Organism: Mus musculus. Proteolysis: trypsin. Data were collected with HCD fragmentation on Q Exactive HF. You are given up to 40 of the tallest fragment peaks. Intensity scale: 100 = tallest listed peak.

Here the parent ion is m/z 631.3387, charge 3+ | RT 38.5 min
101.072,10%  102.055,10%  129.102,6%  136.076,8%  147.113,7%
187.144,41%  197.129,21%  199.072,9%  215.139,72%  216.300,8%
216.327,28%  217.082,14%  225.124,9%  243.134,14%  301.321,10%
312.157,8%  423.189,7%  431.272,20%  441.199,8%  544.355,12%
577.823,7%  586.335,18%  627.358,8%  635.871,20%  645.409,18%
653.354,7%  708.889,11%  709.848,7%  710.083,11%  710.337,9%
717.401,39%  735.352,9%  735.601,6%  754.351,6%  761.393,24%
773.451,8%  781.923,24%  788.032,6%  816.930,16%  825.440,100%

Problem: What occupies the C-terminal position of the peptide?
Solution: Residue: lysine (K).

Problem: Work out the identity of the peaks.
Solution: y1 at 147.113; y4 at 431.272; y5 at 544.355; y6 at 645.409; y10²⁺ at 586.335; y11²⁺ at 635.871; y12²⁺ at 717.401; y13²⁺ at 781.923; y14²⁺ at 825.440; b2 at 243.134; y1-H2O at 129.102; y10-NH3²⁺ at 577.823; y11-NH3²⁺ at 627.358; y12-NH3²⁺ at 708.889; y14-NH3²⁺ at 816.930; b2-H2O at 225.124; b3-H2O at 312.157; b4-H2O at 441.199; a1 at 102.055; a2 at 215.139; internal-SE-H2O at 199.072; internal-SE at 217.082; Q immonium at 101.072; Y immonium at 136.076

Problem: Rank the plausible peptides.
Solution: ELSEYVRNQQTIGARK, 99%

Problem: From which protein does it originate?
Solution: eIF5-mimic protein 2 (Bzw1, Q9CQC6), residues 240 to 255.

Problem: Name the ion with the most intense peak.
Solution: m/z 825.440 is y14²⁺: the last 14 residues (SEYVRNQQTIGARK), charge 2+.

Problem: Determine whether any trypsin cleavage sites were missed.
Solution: It contains 2, located after R7 and R15.

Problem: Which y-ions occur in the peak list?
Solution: y1, y4, y5, y6, y10, y11, y12, y13 and y14.